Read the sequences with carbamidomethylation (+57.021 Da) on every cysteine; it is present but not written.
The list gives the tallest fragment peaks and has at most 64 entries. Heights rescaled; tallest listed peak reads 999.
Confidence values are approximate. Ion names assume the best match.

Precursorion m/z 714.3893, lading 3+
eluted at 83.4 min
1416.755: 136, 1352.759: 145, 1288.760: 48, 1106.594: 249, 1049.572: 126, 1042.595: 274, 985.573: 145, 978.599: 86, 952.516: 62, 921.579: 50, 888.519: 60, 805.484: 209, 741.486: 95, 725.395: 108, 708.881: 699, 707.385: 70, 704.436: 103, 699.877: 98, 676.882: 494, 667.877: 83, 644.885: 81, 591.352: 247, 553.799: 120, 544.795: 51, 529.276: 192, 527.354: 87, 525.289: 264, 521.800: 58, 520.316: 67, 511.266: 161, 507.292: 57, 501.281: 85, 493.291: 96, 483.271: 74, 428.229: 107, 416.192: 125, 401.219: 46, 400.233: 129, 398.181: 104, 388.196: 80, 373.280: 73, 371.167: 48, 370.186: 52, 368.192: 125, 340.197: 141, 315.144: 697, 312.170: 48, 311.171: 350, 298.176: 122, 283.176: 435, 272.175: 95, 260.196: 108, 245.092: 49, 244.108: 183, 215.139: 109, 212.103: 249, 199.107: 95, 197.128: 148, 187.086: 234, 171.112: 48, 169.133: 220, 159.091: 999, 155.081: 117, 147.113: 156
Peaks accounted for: y(1) +K at 147.113, y(2) +L at 260.196, y(3) +L at 373.280, y(4) +M(+15.99) at 520.316, y(5) +A at 591.352, y(6) +I at 704.436, y(7) +T at 805.484, y(8) +M(+15.99) at 952.516, y(9) +P at 1049.572, y(9)++ at 525.289, y(10) +G at 1106.594, y(10)++ at 553.799, y(14) at 1416.755, y(14)++ at 708.881, b(3) +AGW at 315.144, b(4) +I at 428.229, b(5) +T at 529.276, b(7) +PV at 725.395, y(5)-CH4SO at 527.354, y(7)-CH4SO at 741.486, y(8)-CH4SO at 888.519, y(9)-CH4SO at 985.573, y(9)-CH4SO++ at 493.291, y(10)-CH4SO at 1042.595, y(10)-CH4SO++ at 521.800, y(10)-H2O++ at 544.795, y(14)-CH4SO at 1352.759, y(14)-CH4SO++ at 676.882, y(14)-H2O++ at 699.877, b(5)-H2O at 511.266, b(7)-H2O at 707.385, a(4) at 400.233, a(5) at 501.281, internal PG at 155.081, internal PV-CO at 169.133, internal TP-CO at 171.112, internal PV at 197.128, internal TP at 199.107, internal PGG at 212.103, internal IT at 215.139, internal GW at 244.108, internal TPV at 298.176, internal VPGG at 311.171, internal PGGVG at 368.192, internal WIT at 401.219, internal PVPGGV at 507.292, imm W at 159.091
Candidate: AGWITPVPGGVGPM(+15.99)TIAM(+15.99)LLK
Match confidence: 0.99
PTMs: oxidation on M14 and oxidation on M18 | Elemental formula: C98H161N23O26S2 | Mass error: +1.7 ppm | Matched intensity: 82% | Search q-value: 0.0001 | Source protein: Bifunctional protein FolD (folD, Q2RIB4) | Position in protein: 252-272 | Neutral mass: 2140.146 Da | Residues whose order the peaks leave open: A1-W3, P6-V7, P8-V11

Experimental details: The sample under study is from Moorella thermoacetica ATCC 39073. Sample details: strain: ATCC 39073; material: spores; treatment: sporulation at 55 °C; medium: meat liver agar; extract: total spore protein extract. The sample was digested using trypsin. Instrument: Exactive Plus, HCD.